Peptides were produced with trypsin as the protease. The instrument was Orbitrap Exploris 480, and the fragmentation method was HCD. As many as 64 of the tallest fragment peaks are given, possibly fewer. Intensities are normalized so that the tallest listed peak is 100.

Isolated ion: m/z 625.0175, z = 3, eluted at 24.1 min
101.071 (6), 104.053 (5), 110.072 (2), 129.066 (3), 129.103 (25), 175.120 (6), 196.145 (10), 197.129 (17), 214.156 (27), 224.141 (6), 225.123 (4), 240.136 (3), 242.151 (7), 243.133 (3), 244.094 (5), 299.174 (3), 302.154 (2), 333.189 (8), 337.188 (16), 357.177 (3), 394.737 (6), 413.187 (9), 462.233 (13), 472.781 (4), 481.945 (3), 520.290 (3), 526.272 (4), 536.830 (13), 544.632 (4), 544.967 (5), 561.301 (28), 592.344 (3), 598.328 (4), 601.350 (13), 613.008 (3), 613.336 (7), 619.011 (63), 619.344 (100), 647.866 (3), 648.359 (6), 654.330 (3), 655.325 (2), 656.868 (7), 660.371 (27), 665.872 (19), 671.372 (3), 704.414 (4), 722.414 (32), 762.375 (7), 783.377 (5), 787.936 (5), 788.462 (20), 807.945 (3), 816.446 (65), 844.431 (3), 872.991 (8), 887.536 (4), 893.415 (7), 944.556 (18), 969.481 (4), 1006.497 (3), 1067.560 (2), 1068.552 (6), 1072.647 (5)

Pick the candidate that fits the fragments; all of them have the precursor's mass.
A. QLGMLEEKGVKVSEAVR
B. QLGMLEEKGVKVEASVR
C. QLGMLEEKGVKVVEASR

C; QLGMLEEKGVKVVEASR.

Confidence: 99%
Ion assignments:
  619.344 prec-NH3+++
  816.446 y15++
  619.011 prec-H2O+++
  722.414 y13++
  561.301 y5
  214.156 a2
  660.371 y6
  788.462 y7
  665.872 y12++
  944.556 y9
  601.350 y11++
  536.830 y10++
  462.233 y4
  413.187 b4-NH3
  872.991 y16++
  333.189 y3
  242.151 b2
  656.868 b12++
  224.141 b2-H2O
  101.071 a1
  175.120 y1
  1068.552 b10-NH3
  394.737 y7++
  648.359 b12-NH3++
  787.936 y14++
  1072.647 y10
  544.967 y15+++ iso1
  104.053 M immonium
  783.377 b7-H2O
  225.123 b2-NH3
  526.272 b5-NH3
  544.632 y15+++
  472.781 y9++
  598.328 b11-H2O++
  969.481 b9-NH3
  887.536 y8
  647.866 b12-H2O++
  299.174 b3
  654.330 b6-H2O
  592.344 y11-H2O++
  243.133 int LE
  1067.560 b10-H2O
  302.154 int LGM